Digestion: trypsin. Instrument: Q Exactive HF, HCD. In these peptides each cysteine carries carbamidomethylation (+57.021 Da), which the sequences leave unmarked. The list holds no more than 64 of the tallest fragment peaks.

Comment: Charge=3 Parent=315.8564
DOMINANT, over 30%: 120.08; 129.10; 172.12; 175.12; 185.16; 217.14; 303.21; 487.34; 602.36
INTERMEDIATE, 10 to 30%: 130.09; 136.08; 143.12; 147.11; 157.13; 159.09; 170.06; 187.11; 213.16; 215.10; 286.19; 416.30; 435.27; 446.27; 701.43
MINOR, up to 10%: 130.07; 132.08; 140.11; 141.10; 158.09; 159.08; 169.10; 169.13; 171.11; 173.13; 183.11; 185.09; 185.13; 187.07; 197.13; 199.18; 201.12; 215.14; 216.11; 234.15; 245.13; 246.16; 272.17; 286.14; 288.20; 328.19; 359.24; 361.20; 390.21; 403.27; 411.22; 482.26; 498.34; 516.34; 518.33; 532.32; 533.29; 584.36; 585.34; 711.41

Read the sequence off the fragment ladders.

The neutral mass calculated from the precursor m/z 315.8564 and charge 3+ is 944.547 Da.

y fragments, read from the C-terminus, starting with one water and one proton (19.018):
y1 175.12: +156.10 = R
y2 303.21: +128.09 = K
y3 416.30: +113.09 = L/I
y4 487.34: +71.04 = A
y5 602.36: +115.02 = D
y6 701.43: +99.07 = V
From: last y ion; to: whole peptide (MH+); difference: 244.12 = a gap consistent with F + P, or L/I + M

Combined: [244.12]VDALKR. These steps give only the mass of each gap. L stands for leucine or isoleucine, which have the same mass.

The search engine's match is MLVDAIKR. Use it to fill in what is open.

Gap 244.12 -> ML (244.125)
Whole peptide: calculated 944.548 Da, measured 944.547.

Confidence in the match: 99%
Peak annotations: 175.12 (y(1)), 303.21 (y(2)), 416.30 (y(3)), 487.34 (y(4)), 602.36 (y(5)), 701.43 (y(6)), 245.13 (b(2)), 158.09 (y(1)-17), 286.19 (y(2)-17), 584.36 (y(5)-18), 585.34 (y(5)-17), 217.14 (a(2)), 157.13 (internal-AI-28), 159.08 (internal-DA-28), 185.13 (internal-AI), 185.16 (internal-LV-28), 187.07 (internal-DA), 187.11 (internal-VD-28), 213.16 (internal-LV), 215.10 (internal-VD), 286.14 (internal-VDA), 328.19 (internal-LVD)